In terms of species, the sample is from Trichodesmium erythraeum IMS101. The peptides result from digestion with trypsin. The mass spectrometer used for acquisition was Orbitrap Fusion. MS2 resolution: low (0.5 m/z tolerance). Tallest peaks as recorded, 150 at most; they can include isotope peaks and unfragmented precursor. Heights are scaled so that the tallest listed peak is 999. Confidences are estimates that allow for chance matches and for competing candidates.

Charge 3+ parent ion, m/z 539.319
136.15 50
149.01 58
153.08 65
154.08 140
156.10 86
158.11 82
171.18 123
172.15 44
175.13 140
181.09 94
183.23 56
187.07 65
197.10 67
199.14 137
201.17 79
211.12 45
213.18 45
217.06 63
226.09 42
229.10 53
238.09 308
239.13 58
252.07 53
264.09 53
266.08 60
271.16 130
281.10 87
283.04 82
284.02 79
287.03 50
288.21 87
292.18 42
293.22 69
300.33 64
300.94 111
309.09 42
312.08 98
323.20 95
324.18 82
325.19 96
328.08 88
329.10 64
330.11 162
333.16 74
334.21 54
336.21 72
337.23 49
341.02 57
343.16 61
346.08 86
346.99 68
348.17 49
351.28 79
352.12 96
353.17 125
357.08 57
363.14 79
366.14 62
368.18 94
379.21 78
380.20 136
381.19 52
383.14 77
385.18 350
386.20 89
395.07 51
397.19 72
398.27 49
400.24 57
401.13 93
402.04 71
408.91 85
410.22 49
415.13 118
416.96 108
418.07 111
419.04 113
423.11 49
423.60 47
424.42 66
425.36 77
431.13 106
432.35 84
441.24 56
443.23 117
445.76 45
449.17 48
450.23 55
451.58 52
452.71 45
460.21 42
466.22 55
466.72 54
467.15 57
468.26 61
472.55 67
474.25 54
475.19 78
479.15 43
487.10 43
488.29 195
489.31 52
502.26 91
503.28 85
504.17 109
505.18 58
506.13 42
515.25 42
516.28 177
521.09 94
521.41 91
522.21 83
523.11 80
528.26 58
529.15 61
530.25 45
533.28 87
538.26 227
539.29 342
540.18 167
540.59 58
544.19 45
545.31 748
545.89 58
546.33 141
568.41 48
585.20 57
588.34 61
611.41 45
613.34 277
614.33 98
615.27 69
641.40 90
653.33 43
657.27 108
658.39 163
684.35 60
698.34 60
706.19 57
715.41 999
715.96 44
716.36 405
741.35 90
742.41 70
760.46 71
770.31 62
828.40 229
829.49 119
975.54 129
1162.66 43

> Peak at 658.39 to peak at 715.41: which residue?
A gap of 57.02 fits glycine (G), residue mass 57.02.

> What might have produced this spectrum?
ESLIPTFIGLGSILR
Match confidence: secure, 99%

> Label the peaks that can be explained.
{"175.13": "y1", "288.21": "y2", "401.13": "y3", "488.29": "y4", "545.31": "y5", "658.39": "y6", "715.41": "y7", "828.40": "y8", "975.54": "y9", "217.06": "b2", "330.11": "b3", "443.23": "b4", "271.16": "y2-17", "312.08": "b3-18", "613.34": "a6", "641.40": "b6 or y6-17", "533.28": "precursor-18^3+", "489.31": "y4 iso1", "829.49": "y8 iso1"}

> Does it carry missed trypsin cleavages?
None were missed.

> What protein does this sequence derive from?
Aminotransferase, class V (Tery_0185, Q119Z8), residues 242 to 256.